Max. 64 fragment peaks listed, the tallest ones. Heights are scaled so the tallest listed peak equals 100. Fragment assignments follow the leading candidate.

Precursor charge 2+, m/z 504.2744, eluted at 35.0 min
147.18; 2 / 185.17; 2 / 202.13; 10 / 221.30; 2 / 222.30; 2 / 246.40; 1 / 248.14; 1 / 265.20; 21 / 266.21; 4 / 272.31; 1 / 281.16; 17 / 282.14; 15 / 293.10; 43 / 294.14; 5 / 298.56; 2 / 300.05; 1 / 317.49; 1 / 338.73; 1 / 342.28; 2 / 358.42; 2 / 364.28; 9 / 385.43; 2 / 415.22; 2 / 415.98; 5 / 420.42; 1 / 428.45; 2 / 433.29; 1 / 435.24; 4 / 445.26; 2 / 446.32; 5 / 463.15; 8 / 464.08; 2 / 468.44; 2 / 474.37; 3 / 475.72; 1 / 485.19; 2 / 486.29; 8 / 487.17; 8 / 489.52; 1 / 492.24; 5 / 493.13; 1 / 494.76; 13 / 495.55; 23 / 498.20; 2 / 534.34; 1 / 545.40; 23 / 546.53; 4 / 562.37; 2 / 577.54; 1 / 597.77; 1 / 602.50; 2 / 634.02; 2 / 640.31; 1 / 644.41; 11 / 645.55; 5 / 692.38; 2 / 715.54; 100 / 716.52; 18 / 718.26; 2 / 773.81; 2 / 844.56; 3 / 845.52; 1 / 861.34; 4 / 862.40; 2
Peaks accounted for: 446.32 -> y4, 545.40 -> y5 +V, 644.41 -> y6 +V, 715.54 -> y7 +A, 358.42 -> y7^2, 844.56 -> y8 +E, 293.10 -> b2 +YE, 364.28 -> b3 +A, 463.15 -> b4 +V, 861.34 -> b8, 445.26 -> b4-18, 265.20 -> a2, 435.24 -> a4, 495.55 -> precursor-18^2, 464.08 -> b4 isotope, 546.53 -> y5 isotope, 645.55 -> y6 isotope, 716.52 -> y7 isotope, 845.52 -> y8 isotope, 862.40 -> b8 isotope
Best candidate: YEAVVEAVK - high
Theoretical neutral mass: 1006.5335 Da
Explained intensity: 67%
Bond coverage: 6 of 8
Protein: Protein translocase subunit SecA (secA, A0A1M5ZS08)
Location: 435-443
Neutral mass: 1006.534 Da
Order not shown by the fragments: E6-V8

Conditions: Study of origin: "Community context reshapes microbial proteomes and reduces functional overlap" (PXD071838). Digestion was done with trypsin. Fragmentation was carried out by CID. The fragment scans are low resolution (about ±0.5 m/z).